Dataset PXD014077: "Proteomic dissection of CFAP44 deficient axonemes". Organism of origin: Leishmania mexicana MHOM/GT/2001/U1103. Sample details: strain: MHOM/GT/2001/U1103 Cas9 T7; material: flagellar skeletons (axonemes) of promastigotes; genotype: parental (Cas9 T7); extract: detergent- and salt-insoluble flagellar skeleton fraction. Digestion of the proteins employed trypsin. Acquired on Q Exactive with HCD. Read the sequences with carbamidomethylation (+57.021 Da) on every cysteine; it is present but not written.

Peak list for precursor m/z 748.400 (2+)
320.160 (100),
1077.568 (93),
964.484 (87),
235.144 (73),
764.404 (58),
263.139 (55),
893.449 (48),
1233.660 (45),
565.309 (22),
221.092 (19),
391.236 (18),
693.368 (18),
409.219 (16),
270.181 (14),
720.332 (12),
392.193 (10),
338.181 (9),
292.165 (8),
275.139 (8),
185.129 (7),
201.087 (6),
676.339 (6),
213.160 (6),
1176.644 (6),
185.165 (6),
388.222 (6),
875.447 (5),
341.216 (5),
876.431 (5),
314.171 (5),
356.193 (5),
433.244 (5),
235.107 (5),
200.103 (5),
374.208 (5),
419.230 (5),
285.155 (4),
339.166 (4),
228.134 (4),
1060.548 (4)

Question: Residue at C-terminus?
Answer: Arginine, i.e. R.

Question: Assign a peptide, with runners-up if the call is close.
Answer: VYGVLAEAQGVAYR
How sure: 0.99
Other candidates: none found

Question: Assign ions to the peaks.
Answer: 185.129 (internal LA); 185.165 (internal VL-CO); 200.103 (internal AQ); 201.087 (internal AE); 213.160 (internal VL); 221.092 (internal YG); 228.134 (internal GVA); 235.107 (internal AY); 235.144 (a2+); 263.139 (b2+); 270.181 (internal GVL); 285.155 (internal QGV); 292.165 (a3+); 314.171 (internal LAE); 320.160 (b3+); 338.181 (y2+); 341.216 (internal GVLA); 356.193 (internal AQGV); 391.236 (a4+); 392.193 (y3-NH3+); 409.219 (y3+); 419.230 (b4+); 433.244 (internal YGVL); 565.309 (y5+); 676.339 (y6-NH3+); 693.368 (y6+); 764.404 (y7+); 893.449 (y8+); 964.484 (y9+); 1060.548 (y10-NH3+); 1077.568 (y10+); 1176.644 (y11+); 1233.660 (y12+)

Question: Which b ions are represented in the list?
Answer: b2, b3 and b4.

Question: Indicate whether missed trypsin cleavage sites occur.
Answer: Zero.

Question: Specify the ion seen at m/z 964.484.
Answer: m/z 964.484 represents y9+, namely the last 9 residues (AEAQGVAYR), charge 1+.